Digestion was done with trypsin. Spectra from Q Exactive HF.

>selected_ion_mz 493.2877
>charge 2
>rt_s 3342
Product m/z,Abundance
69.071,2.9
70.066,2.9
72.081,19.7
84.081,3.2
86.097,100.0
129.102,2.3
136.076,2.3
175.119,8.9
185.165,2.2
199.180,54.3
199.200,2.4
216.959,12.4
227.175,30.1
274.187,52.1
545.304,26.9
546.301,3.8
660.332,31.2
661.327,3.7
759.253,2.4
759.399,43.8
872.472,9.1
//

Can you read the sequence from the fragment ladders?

Precursor neutral mass is 984.561 Da (m/z 493.2877, charge state 2+).

y series (read from the C-terminus; start 19.018, water plus a proton):
y1 175.119: +156.101 = R
y2 274.187: +99.068 = V
y 545.304: +271.117 = a gap consistent with D + R
y 660.332: +115.028 = D
y 759.399: +99.067 = V
Beyond the last y ion, up to the whole peptide (MH+): 226.17 = possibly L/I + L/I

Putting the steps together: [gap 226.17]VD[gap 271.117]VR. This is not a full sequence.

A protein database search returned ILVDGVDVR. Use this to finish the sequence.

IL accounts for the 226.17 gap (calc. 226.168).
GVD accounts for the 271.117 gap (calc. 271.117).
Total: 984.560 Da calculated, 984.561 Da from the precursor.

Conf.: very high
Identified fragments: 175.119 y1, 274.187 y2, 545.304 y5, 660.332 y6, 759.399 y7, 227.175 b2, 199.180 a2, 72.081 imm V, 86.097 imm L/I